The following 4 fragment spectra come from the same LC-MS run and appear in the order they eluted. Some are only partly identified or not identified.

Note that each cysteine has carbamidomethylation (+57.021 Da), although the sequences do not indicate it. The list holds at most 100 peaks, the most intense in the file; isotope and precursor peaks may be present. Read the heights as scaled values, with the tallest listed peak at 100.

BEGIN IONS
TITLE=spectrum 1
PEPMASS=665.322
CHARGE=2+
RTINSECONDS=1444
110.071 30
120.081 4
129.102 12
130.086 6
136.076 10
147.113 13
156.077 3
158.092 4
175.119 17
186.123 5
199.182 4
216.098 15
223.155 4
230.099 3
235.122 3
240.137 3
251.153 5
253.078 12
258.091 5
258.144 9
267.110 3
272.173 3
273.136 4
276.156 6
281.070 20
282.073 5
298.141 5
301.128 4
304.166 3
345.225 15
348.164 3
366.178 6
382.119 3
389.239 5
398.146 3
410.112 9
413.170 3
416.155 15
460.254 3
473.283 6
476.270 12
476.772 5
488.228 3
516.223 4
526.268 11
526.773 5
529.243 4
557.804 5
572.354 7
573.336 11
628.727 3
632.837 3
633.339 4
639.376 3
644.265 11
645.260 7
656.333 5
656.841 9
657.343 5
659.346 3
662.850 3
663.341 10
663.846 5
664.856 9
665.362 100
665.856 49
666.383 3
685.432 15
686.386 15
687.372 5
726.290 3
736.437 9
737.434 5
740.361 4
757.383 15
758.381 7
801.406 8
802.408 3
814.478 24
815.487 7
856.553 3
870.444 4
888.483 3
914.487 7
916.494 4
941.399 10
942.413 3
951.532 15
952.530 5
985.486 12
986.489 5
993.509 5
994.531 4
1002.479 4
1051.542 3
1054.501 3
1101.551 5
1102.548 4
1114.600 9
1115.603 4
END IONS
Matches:
1) YDHLDPAEIEK (confident)
Elemental formula: C59H88N14O21; Matched intensity: 25%; Neutral mass: 1328.629 Da; Stretches of unproven order: Y1-D2, P6-E8
Ion assignments: 110.071 is imm. H; 129.102 is y(1)-H2O; 130.086 is y(1)-NH3; 136.076 is imm. Y; 147.113 is y(1); 258.144 is y(2)-H2O; 276.156 is y(2); 298.141 is int(PAE); 366.178 is int(DHL); 389.239 is y(3); 398.146 is b(3)-H2O; 413.170 is int(DPAE); 416.155 is b(3); 526.268 is y(9) 2+; 526.773 is y(9) 2+ isotope; 529.243 is b(4); 644.265 is b(5); 686.386 is y(6); 801.406 is y(7); 802.408 is y(7) isotope; 914.487 is y(8); 941.399 is b(8); 1051.542 is y(9); 1054.501 is b(9)

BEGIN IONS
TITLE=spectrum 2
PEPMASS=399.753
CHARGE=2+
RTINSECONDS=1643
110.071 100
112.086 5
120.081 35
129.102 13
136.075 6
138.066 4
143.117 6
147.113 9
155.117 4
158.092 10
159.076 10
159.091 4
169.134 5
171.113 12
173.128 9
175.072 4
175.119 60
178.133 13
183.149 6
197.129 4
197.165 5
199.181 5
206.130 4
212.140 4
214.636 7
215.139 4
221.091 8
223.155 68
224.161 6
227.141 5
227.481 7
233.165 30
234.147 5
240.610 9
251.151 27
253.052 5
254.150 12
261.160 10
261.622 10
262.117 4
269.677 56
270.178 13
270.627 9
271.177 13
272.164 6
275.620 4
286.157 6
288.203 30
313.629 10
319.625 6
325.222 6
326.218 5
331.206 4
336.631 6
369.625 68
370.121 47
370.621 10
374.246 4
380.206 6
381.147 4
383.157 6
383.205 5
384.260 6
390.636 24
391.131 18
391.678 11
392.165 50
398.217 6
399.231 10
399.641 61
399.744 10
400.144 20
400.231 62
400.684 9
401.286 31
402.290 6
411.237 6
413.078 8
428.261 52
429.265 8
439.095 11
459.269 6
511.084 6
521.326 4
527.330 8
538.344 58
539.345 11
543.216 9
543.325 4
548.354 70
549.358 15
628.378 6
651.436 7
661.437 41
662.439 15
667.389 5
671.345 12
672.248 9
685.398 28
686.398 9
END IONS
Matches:
1) LGPSRLR (leaning)
2) AVSPRLR (doubtful)
The fragments do not clearly separate these candidates.
Neutral mass: 797.491 Da
Ion assignments, taking the likeliest candidate: 112.086 is imm. R-NH3; 143.117 is a(2); 158.092 is y(1)-NH3; 171.113 is b(2); 175.119 is y(1); 271.177 is y(2)-NH3; 288.203 is y(2); 628.378 is y(5); 667.389 is y(6)-H2O; 685.398 is y(6); 686.398 is y(6) isotope

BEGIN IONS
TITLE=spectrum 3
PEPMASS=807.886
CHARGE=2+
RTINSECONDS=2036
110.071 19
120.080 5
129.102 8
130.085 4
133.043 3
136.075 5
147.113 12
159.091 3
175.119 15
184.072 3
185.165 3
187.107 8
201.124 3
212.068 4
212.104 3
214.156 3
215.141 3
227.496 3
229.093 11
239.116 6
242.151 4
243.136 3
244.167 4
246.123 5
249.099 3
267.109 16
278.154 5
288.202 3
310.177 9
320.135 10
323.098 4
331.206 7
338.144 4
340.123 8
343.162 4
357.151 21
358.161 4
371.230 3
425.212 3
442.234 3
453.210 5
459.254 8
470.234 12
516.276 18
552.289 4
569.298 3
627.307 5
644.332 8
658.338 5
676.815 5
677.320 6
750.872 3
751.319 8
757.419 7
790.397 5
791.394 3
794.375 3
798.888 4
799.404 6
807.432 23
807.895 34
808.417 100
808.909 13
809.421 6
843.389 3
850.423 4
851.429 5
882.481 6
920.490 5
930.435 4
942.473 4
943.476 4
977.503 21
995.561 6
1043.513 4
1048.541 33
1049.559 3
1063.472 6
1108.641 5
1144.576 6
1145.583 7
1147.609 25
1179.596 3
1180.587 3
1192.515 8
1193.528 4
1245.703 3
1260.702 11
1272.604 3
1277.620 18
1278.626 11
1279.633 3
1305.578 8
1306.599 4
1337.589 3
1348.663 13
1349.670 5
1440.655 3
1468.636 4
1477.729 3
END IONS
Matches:
1) HEAPDELLTYDGVR (confident)
Elemental formula: C70H107N19O25; Matched intensity: 28%; Neutral mass: 1613.757 Da; Stretches of unproven order: D5-D11, G12-V13
Ion assignments: 110.071 is imm. H; 136.075 is imm. Y; 175.119 is y(1); 239.116 is a(2); 249.099 is b(2)-H2O; 267.109 is b(2); 320.135 is b(3)-H2O; 331.206 is y(3); 338.144 is b(3); 358.161 is int(DEL); 798.888 is p-H2O 2+; 807.895 is p 2+; 1048.541 is y(9)-NH3; 1180.587 is y(10); 1277.620 is y(11); 1278.626 is y(11) isotope; 1279.633 is y(11) 2nd isotope; 1348.663 is y(12); 1349.670 is y(12) isotope; 1440.655 is b(13); 1477.729 is y(13)

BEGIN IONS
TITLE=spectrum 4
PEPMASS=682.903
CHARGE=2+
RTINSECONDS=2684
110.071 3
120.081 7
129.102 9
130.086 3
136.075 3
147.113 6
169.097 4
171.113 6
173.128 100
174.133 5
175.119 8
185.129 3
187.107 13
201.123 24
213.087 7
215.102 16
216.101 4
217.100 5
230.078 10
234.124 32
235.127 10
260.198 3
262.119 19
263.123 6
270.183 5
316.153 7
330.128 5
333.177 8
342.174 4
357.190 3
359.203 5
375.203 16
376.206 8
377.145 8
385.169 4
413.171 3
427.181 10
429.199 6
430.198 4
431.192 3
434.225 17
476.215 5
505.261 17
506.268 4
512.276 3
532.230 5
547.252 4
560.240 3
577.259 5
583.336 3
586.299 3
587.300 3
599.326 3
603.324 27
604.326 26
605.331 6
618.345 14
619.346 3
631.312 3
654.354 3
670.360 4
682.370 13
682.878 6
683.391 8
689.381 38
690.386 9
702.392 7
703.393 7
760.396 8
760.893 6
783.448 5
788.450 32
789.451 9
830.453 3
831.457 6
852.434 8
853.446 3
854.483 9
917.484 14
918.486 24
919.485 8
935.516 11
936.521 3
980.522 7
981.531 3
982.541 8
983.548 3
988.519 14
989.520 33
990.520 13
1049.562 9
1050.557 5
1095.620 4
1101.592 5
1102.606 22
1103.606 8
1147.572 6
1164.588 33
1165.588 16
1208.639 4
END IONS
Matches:
1) VAVLQALASTVHR (fairly confident)
Elemental formula: C60H105N19O17; Matched intensity: 6%; Neutral mass: 1363.791 Da; Stretches of unproven order: V1-A2, S9-H12
Ion assignments: 110.071 is imm. H; 171.113 is b(2); 175.119 is y(1); 270.183 is b(3); 599.326 is y(5); 670.360 is y(6); 783.448 is y(7); 854.483 is y(8); 982.541 is y(9); 983.548 is y(9) isotope; 1095.620 is y(10)
Likely interfering peptide: TVDNFVALATGEK, 2+, precursor 682.86. Ions: 147.113 is y(1); 201.123 is b(2); 333.177 is y(3); 434.225 is y(4); 505.261 is y(5); 577.259 is b(5); 618.345 is y(6); 689.381 is y(7); 788.450 is y(8); 935.516 is y(9); 1049.562 is y(10); 1164.588 is y(11)

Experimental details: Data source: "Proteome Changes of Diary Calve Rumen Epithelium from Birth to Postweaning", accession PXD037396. The sample was obtained from Bos taurus. Conditions of this sample: strain: Holstein; material: rumen epithelium. Proteins were proteolysed with trypsin. Instrument: Q Exactive HF (fragmentation by HCD).